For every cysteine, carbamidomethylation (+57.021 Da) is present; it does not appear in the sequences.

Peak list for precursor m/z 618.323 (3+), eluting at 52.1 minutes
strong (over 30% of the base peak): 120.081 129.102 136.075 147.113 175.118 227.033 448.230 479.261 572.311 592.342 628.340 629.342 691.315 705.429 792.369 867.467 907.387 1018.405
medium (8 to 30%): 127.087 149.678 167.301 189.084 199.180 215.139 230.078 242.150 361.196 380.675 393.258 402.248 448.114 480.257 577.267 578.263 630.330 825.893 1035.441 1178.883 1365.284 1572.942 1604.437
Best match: LIHDILLQDTNESWR, 0.99
Modifications: none | Intensity explained: 43% | Bond coverage: 11 of 14 | Organism: Homo sapiens | Residues the ladder does not order: L1-D4
Annotation:
175.118 y1
361.196 y2
448.230 y3
577.267 y4
691.315 y5
792.369 y6
907.387 y7
1035.441 y8
479.261 b4
592.342 b5
705.429 b6
1018.405 y8-NH3
630.330 b11-NH3++
199.180 a2
242.150 internal LQ

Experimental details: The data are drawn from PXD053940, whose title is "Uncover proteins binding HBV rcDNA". Biological source: Homo sapiens. The sample: strain: HepG2-NTCP-K7; material: cell extract; time: 5 min; extract: streptavidin bead pull-down, urea elution. Protease for the digest: trypsin. Measured on Orbitrap Exploris 480 (HCD).